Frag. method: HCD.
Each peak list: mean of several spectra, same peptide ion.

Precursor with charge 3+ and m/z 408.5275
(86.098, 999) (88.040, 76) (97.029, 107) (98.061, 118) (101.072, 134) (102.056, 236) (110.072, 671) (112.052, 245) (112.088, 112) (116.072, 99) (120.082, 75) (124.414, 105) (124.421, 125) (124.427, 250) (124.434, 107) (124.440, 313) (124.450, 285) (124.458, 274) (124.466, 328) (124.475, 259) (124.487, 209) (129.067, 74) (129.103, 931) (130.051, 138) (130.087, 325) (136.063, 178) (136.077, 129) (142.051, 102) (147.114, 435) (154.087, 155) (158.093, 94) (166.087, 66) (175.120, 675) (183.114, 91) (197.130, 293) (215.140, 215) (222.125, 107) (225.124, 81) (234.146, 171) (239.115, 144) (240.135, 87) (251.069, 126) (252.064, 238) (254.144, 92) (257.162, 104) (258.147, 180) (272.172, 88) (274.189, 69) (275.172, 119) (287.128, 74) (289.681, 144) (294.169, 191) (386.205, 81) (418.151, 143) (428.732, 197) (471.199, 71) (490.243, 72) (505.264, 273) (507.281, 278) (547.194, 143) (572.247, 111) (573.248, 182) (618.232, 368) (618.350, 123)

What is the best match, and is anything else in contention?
{"RHVGGVAEY[Phospho]R": "99%"}

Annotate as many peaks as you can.
y1 = 175.12, immonium H = 110.07, y4 = 618.23, b5 = 507.28, immonium E = 102.06, b2 = 294.17, y3 = 547.19, y2 = 418.15, immonium Y = 136.08, immonium R-NH3 = 112.09, y1-NH3 = 158.09, b5²⁺ = 254.14

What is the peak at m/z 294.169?
m/z 294.169 is labelled b2, which refers to the first 2 residues (RH), charge 1+.

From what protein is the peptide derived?
GMP reductase (guaC, P60560), residues 277 to 286.